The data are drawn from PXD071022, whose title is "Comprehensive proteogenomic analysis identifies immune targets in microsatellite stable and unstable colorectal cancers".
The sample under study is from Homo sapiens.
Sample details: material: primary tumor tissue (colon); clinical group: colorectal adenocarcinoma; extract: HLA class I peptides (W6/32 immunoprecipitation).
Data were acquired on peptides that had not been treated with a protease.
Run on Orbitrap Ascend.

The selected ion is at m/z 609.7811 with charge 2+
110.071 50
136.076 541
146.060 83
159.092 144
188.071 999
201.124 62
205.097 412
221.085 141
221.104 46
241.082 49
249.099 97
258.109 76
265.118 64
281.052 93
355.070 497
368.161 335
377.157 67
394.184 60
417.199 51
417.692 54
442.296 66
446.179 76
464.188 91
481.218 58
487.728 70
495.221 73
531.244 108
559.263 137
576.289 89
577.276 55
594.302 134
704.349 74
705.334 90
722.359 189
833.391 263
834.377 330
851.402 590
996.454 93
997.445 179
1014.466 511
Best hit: QHQSIQEYW
Estimated confidence: very strong
Lower-ranked matches: none
Molecular formula: C55H75N15O17
Precursor mass error: +0.9 ppm
Cleavages seen: 6 of 8
Protein match: Calcium uptake protein 2, mitochondrial (MICU2, Q8IYU8)
Protein positions: 403-411
Assigned peaks:
205.10: y1
368.16: y2
394.18: b3
481.22: b4
594.30: b5
722.36: b6
851.40: b7
1014.47: b8
249.10: b2-17
377.16: b3-17
464.19: b4-17
576.29: b5-18
577.28: b5-17
704.35: b6-18
705.33: b6-17
833.39: b7-18
834.38: b7-17
417.20: b7-18(2+)
417.69: b7-17(2+)
996.45: b8-18
997.45: b8-17
201.12: internal SI
258.11: internal QE
110.07: Imm-H
136.08: Imm-Y
159.09: Imm-W